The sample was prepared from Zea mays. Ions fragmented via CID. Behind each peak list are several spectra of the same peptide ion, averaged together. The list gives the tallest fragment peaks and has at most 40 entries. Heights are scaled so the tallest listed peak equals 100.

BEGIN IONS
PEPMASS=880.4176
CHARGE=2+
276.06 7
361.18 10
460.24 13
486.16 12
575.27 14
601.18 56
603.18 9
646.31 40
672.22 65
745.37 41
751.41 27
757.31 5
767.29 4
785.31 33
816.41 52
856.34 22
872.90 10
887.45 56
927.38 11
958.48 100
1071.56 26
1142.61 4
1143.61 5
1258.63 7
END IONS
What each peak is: y(3)+ +GER (361.18), y(4)+ +V (460.24), y(5)+ +D (575.27), y(6)+ +A (646.31), y(7)+ +V (745.37), y(8)+ +A (816.41), y(9)+ +A (887.45), y(10)+ +A (958.48), y(11)+ +I (1071.56), y(12)+ +A (1142.61), b(4)-NH3+ (486.16), b(5)-NH3+ (601.18), b(6)-NH3+ (672.22), b(7)-NH3+ (785.31), b(8)-NH3+ (856.34), b(9)-NH3+ (927.38), C[Carbamidomethyl]D internal (276.06), y(12)+ isotope (1143.61)
Top candidate: QDVC[Carbamidomethyl]DAIAAAVADVGER
Estimated confidence: 99%
Next best: n/a
Mods: carbamidomethylation on C4 | Molecular formula: C71H118N22O28S | Share of listed intensity explained: 90% | Cleavages seen: 10 of 16 | Residues the ladder does not order: Q1-D5, G15-R17